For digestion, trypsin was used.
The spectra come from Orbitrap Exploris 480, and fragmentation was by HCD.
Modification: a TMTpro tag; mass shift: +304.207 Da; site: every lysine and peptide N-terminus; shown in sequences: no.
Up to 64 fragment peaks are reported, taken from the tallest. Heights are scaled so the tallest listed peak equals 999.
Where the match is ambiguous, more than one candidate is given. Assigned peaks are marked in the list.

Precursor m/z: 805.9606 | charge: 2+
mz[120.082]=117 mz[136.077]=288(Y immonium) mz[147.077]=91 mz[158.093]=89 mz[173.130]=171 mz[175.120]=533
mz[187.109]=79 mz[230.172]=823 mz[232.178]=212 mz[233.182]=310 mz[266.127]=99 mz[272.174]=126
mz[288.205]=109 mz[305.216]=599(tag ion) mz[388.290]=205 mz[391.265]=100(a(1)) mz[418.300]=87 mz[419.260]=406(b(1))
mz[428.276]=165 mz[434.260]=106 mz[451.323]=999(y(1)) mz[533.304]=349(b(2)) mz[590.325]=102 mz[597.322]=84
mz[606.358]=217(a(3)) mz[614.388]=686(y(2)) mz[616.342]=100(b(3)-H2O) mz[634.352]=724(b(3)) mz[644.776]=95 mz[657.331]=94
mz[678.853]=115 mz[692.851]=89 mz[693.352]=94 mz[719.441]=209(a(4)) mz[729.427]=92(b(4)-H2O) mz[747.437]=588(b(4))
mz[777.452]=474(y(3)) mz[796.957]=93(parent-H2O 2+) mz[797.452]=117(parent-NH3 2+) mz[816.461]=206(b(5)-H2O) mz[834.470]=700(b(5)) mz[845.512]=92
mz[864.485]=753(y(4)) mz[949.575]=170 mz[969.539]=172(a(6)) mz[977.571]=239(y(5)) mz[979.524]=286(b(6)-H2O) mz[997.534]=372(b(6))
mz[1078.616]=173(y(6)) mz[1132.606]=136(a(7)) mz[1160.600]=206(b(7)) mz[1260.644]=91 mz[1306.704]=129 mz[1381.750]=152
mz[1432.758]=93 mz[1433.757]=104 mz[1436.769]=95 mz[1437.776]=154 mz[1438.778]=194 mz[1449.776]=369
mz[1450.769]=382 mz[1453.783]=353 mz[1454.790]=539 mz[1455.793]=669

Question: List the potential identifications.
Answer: NNTLSYYK (0.99)